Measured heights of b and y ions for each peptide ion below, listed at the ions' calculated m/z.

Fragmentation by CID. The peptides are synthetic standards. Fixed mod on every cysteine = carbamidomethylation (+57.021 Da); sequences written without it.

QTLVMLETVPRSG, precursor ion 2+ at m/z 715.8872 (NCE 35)
230.114	3	b2
319.172	2	y3
343.198	2	b3
373.196	1	y7^2
416.225	100	y4
442.266	6	b4
495.258	2	y9^2
515.294	18	y5
544.792	4	y10^2
573.307	4	b5
601.334	3	y11^2
616.341	19	y6
634.855	9	b11^2
651.858	4	y12^2
678.371	7	b12^2
686.391	9	b6
745.384	20	y7
815.433	6	b7
858.468	15	y8
916.481	9	b8
989.508	22	y9
1015.549	20	b9
1088.577	8	y10
1112.602	5	b10
1201.661	4	y11
1268.703	1	b11
1302.709	1	y12

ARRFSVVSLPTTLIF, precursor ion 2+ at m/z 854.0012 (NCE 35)
279.170	1	y2
384.247	2	b3
392.254	1	y3
408.746	1	b7^2
452.262	3	b8^2
508.804	8	b9^2
531.315	1	b4
557.330	3	b10^2
594.350	1	y5
607.854	6	b11^2
618.347	2	b5
658.378	36	b12^2
691.403	12	y6
714.920	100	b13^2
717.415	3	b6
740.432	4	y13^2
771.462	92	b14^2
804.487	2	y7
816.484	5	b7
818.483	3	y14^2
891.519	1	y8
903.516	2	b8
990.587	1	y9
1016.600	14	b9
1089.655	1	y10
1113.653	1	b10
1176.688	1	y11
1214.700	1	b11
1315.748	1	b12
1323.756	1	y12
1428.832	2	b13
1479.857	5	y13
1541.916	1	b14

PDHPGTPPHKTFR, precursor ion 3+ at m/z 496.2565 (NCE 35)
175.119	2	y1
212.121	1	y3^2
213.087	2	b2
224.103	1	b4^2
252.614	1	b5^2
276.169	1	y4^2
303.138	1	b6^2
322.187	1	y2
344.698	1	y5^2
350.146	13	b3
393.224	2	y6^2
400.190	1	b8^2
423.235	6	y3
441.751	13	y7^2
447.199	3	b4
468.720	10	b9^2
492.275	1	y8^2
504.220	1	b5
520.785	4	y9^2
532.767	2	b10^2
551.330	5	y4
569.312	100	y10^2
583.291	1	b11^2
605.268	5	b6
637.841	9	y11^2
656.825	2	b12^2
688.389	2	y5
695.355	4	y12^2
702.321	1	b7
785.442	2	y6
799.373	1	b8
882.494	2	y7
936.432	1	b9
983.542	1	y8
1040.564	1	y9
1064.527	1	b10
1137.616	1	y10

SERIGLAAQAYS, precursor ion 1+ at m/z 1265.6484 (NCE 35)
373.183	2	b3
468.209	1	y4
486.267	2	b4
539.246	1	y5
543.289	2	b5
656.373	4	b6
723.367	1	y7
727.410	6	b7
780.389	1	y8
798.447	5	b8
893.473	2	y9
926.505	12	b9
997.543	18	b10
1049.574	100	y10
1160.606	66	b11
1178.616	60	y11

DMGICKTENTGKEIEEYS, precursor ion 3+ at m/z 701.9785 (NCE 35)
247.075	2	b2
269.113	4	y2
304.096	2	b3
353.157	1	b6^2
398.156	1	y3
417.180	3	b4
449.214	1	y7^2
468.202	1	b8^2
525.223	1	b9^2
527.198	3	y4
528.248	2	y9^2
575.747	2	b10^2
577.211	2	b5
585.270	2	y10^2
604.258	1	b11^2
649.791	12	y11^2
668.305	8	b12^2
700.315	1	y12^2
705.306	1	b6
732.827	2	b13^2
764.362	1	y13^2
769.325	3	y6
789.369	12	b14^2
806.354	1	b7
844.378	10	y14^2
853.890	18	b15^2
897.420	1	y7
900.920	3	y15^2
918.411	100	b16^2
929.430	11	y16^2
935.396	5	b8
954.441	2	y8
999.943	44	b17^2
1049.439	1	b9
1055.489	1	y9
1150.487	1	b10
1169.532	1	y10
1207.508	1	b11
1298.575	1	y11

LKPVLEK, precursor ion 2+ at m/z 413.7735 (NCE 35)
147.113	1	y1
242.186	19	b2
276.155	1	y2
276.199	1	b5^2
293.184	1	y5^2
339.239	1	b3
357.231	2	y6^2
389.239	1	y3
438.307	1	b4
488.308	1	y4
551.392	1	b5
585.361	100	y5
680.434	1	b6
713.456	1	y6

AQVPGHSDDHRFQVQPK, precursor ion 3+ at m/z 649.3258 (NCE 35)
200.103	4	b2
236.150	1	y4^2
244.166	1	y2
299.171	4	b3
300.179	1	y5^2
339.172	1	b7^2
372.224	1	y3
396.224	1	b4
451.764	1	y7^2
453.246	1	b5
454.199	1	b9^2
471.293	1	y4
520.293	37	y8^2
577.807	5	y9^2
590.305	3	b6
599.351	3	y5
600.779	2	b11^2
635.320	4	y10^2
674.313	1	b12^2
677.337	1	b7
678.836	3	y11^2
738.342	2	b13^2
746.420	2	y6
747.366	2	y12^2
775.877	3	y13^2
792.363	2	b8
824.403	100	y14^2
851.906	6	b15^2
900.432	1	b16^2
902.521	1	y7
907.390	15	b9
937.966	1	y16^2
1039.580	2	y8
1044.449	1	b10
1154.607	1	y9
1269.633	1	y10
1356.666	1	y11

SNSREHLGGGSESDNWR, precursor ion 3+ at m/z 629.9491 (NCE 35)
181.103	1	y2^2
202.082	2	b2
223.111	1	b4^2
238.124	1	y3^2
289.114	1	b3
339.154	3	y5^2
356.162	38	b6^2
361.198	7	y2
403.675	12	y6^2
412.704	40	b7^2
441.215	28	b8^2
445.215	3	b4
447.191	3	y7^2
469.726	16	b9^2
475.241	36	y3
498.236	29	b10^2
504.212	8	y9^2
532.723	29	y10^2
541.752	21	b11^2
574.258	9	b5
589.265	41	y11^2
590.268	18	y4
606.274	39	b12^2
649.790	5	b13^2
657.795	7	y12^2
677.300	51	y5
707.303	39	b14^2
711.317	100	b6
722.316	2	y13^2
764.325	10	b15^2
800.367	3	y14^2
806.343	30	y6
824.401	13	b7
843.883	23	y15^2
857.364	8	b16^2
881.422	3	b8
893.375	21	y7
900.904	1	y16^2
938.444	2	b9
950.396	18	y8
995.465	3	b10
1007.418	31	y9
1064.439	85	y10
1082.497	1	b11
1177.523	8	y11
1211.540	1	b12

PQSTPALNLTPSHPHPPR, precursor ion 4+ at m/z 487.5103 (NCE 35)
169.433	1	y4^3
175.119	2	y1
185.116	1	y3^2
226.119	2	b2
247.470	1	y6^3
272.172	2	y2
276.481	1	y7^3
302.172	5	y5^2
308.831	3	y8^3
313.151	3	b3
342.514	3	y9^3
369.224	6	y3
380.209	5	y10^3
414.198	8	b4
414.217	8	y7^2
418.223	26	y11^3
455.918	12	y12^3
462.744	100	y8^2
506.283	3	y4
511.251	2	b5
511.948	19	y14^3
513.267	48	y9^2
569.809	31	y10^2
574.641	2	y16^3
582.288	27	b6
591.641	3	b17^3
603.336	1	y5
626.831	25	y11^2
672.849	1	b13^2
683.373	2	y12^2
695.372	10	b7
740.395	1	y6
767.418	1	y14^2
809.415	13	b8
817.942	1	y15^2
827.427	1	y7
861.458	1	y16^2
922.499	1	b9
924.480	1	y8
925.487	1	y17^2